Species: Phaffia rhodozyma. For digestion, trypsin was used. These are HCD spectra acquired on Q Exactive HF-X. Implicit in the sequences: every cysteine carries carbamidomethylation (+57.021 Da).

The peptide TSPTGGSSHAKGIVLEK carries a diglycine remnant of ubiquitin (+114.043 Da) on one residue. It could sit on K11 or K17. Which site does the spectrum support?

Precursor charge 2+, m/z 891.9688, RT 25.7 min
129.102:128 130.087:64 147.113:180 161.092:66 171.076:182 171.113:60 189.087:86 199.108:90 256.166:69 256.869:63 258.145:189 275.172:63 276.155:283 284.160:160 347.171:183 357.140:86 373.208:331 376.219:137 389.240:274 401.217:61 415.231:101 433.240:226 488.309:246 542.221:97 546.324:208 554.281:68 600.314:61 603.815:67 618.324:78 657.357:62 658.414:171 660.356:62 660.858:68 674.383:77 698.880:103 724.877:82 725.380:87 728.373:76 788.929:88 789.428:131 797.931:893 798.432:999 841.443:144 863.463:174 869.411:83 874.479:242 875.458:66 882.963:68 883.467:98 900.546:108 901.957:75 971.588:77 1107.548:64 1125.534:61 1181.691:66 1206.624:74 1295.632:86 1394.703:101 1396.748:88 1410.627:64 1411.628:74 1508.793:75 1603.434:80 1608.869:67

Agreement with y2 at 276.155, y3 at 389.240 and y4 at 488.309 is found for K11 but not for K17. The modification is on K11: TSPTGGSSHAK[+114.0429]GIVLEK.

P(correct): 99%
Interpreted peaks:
147.113 → y1
276.155 → y2
389.240 → y3
488.309 → y4
658.414 → y6
900.546 → y7
971.588 → y8
1396.748 → y13
698.880 → y13 2+
797.931 → y15 2+
841.443 → y16 2+
189.087 → b2
1125.534 → b11
1295.632 → b13
1394.703 → b14
129.102 → y1-H2O
130.087 → y1-NH3
788.929 → y15-H2O 2+
171.076 → b2-H2O
161.092 → a2
258.145 → a3
882.963 → parent-H2O 2+
171.113 → internal GI
199.108 → internal PT
789.428 → y15-H2O 2+ 13C
798.432 → y15 2+ 13C
883.467 → parent-H2O 2+ 13C